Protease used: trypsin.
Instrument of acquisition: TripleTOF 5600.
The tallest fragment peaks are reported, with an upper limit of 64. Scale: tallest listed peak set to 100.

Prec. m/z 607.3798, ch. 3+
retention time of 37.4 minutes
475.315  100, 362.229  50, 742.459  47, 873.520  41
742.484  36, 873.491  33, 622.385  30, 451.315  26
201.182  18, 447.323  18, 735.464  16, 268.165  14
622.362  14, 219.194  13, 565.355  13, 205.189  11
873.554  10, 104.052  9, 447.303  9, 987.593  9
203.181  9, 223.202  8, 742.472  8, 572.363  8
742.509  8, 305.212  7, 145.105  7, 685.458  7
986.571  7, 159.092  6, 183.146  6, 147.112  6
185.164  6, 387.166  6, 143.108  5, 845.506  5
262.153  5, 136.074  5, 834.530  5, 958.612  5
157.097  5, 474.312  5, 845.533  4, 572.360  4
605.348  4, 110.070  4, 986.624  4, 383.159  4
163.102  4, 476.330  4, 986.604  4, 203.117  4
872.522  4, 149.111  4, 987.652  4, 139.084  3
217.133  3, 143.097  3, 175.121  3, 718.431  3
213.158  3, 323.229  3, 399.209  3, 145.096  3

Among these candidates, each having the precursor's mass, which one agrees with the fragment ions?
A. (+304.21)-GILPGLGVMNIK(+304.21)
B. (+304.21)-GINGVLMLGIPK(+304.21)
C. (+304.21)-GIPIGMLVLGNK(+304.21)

(+304.21)-GIPIGMLVLGNK(+304.21), option C. How many b and y ions match? 5 for A, 3 for B and 13 for C.

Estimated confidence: 99%
Ion assignments:
475.315 → b2
362.229 → b1
873.520 → b6
622.385 → y3
451.315 → y1
447.323 → a2
735.464 → y4
268.165 → internal PIG
565.355 → y2
104.052 → immonium M
742.472 → b5
572.363 → b3
305.212 → whole tag
685.458 → b4
185.164 → internal LV-CO
834.530 → y5
474.312 → y6^2+
605.348 → y3-NH3
986.604 → b7
718.431 → y4-NH3
213.158 → internal LV